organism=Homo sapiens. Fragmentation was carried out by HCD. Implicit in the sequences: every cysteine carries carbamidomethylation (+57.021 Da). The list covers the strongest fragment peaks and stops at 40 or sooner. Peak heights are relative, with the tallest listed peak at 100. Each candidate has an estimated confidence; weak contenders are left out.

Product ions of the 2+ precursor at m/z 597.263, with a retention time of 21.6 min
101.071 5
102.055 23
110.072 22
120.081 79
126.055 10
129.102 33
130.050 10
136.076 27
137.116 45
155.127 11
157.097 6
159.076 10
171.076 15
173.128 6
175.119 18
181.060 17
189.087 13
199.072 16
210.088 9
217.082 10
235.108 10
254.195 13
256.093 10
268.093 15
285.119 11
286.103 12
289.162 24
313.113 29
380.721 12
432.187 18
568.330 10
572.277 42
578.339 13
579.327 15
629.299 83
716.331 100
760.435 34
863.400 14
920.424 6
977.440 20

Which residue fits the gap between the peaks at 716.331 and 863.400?
gap=147.069; residue=phenylalanine (F); residue mass=147.068

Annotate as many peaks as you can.
102.055 is a1, 120.081 is imm. F, 175.119 is y1, 189.087 is a2, 199.072 is b2-H2O, 217.082 is b2, 235.108 is FS internal, 256.093 is b3-H2O, 289.162 is y2, 313.113 is b4-H2O, 572.277 is y5, 629.299 is y6, 716.331 is y7, 863.400 is y8, 920.424 is y9, 977.440 is y10

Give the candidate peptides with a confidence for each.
{"ESGGFSGPGENR": 0.99}